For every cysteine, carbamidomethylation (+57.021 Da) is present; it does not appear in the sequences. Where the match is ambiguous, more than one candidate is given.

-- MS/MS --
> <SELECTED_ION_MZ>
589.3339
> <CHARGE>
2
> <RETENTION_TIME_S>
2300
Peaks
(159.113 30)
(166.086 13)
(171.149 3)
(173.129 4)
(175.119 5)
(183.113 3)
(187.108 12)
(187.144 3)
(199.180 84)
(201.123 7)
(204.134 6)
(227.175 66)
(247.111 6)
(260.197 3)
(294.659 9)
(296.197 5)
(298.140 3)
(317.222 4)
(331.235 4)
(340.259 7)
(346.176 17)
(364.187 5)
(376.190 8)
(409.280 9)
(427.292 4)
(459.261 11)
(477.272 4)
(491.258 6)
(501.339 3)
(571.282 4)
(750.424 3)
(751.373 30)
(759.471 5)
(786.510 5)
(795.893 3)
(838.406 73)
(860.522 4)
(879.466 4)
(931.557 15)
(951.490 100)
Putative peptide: LILSYPASTGR
Conf.: 99%
Modifications: none; Precursor mass error: +2.5 ppm; Intensity explained: 75%; Cleavages seen: 6 of 10; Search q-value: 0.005; Order not shown by the fragments: A7-G10
Explained peaks:
internal LS-CO: 173.13
y1: 175.12
internal LS-H2O: 183.11
a2: 199.18
internal LS: 201.12
b2: 227.18
y6^2: 294.66
b3: 340.26
internal LSY-H2O: 346.18
internal LSY: 364.19
y7^2: 376.19
b4-H2O: 409.28
b4: 427.29
internal ILSY: 477.27
y5: 491.26
y6-NH3: 571.28
y7: 751.37
y8: 838.41
y9: 951.49

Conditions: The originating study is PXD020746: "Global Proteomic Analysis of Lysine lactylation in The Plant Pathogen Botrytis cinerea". Mycelia grown in YEPD, lysed in urea buffer, TCA/acetone precipitated, trypsin digested, high-pH reverse-phase fractionated, anti-lactyllysine immunoaffinity enriched; nanoLC C18 reversed-phase, Q Exactive Orbitrap data-dependent MS/MS. The sample: organism: Botrytis cinerea; strain: B05.10; material: mycelium; genotype: wild type; medium: YEPD; extract: anti-lactyllysine enriched tryptic peptides. The protein sample was treated with trypsin for digestion. How were the spectra acquired? On Q Exactive HF, using HCD.